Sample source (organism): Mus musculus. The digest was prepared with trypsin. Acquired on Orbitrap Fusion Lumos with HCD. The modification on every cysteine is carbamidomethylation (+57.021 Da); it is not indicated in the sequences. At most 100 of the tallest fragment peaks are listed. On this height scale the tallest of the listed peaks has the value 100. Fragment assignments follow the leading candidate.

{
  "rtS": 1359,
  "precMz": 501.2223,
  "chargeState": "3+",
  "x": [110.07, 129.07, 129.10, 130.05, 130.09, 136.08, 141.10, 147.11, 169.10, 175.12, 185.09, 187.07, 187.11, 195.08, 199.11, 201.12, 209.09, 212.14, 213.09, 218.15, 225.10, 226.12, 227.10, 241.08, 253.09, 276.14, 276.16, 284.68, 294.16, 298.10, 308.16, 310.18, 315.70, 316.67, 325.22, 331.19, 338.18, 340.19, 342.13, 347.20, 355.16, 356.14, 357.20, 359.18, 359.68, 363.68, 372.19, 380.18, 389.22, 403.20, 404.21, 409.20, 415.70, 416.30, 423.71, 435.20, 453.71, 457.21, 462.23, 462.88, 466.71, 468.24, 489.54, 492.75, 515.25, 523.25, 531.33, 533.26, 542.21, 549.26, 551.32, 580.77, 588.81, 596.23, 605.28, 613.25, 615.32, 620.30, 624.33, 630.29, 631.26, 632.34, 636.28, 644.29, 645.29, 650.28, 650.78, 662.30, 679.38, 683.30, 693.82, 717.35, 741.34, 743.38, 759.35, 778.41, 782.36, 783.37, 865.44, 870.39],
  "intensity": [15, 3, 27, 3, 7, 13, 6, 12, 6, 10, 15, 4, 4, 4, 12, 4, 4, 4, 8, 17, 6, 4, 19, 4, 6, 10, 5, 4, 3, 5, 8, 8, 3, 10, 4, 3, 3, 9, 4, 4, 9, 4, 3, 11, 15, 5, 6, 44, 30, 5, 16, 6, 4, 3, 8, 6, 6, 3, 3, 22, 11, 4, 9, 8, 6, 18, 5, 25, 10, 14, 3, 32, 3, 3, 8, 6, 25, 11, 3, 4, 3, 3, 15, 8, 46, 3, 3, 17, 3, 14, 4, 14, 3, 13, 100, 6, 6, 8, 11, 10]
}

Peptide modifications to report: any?
Modifications to report: none.

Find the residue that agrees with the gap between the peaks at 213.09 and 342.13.
Gap of 129.04 observed, consistent with residue mass 129.04 for glutamate (E).

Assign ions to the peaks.
y1 (175.12), y4 (403.20), y7++ (409.20), y8++ (466.71), y9++ (523.25), y10++ (580.77), y11++ (645.29), y12++ (693.82), y12+++ (462.88), b2 (213.09), b3 (342.13), y11-H2O++ (636.28), b2-H2O (195.08), a2 (185.09)

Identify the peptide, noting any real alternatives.
DPEDLDREEGNGR, 99%
Probable second peptide in the scan: SLHSEEVPASDTAR (3+, m/z 500.24): b2 (201.12), b3 (338.18), y3 (347.20), y4 (462.23), y5 (549.26), y6 (620.30), b6 (683.30), y7 (717.35), b7 (782.36)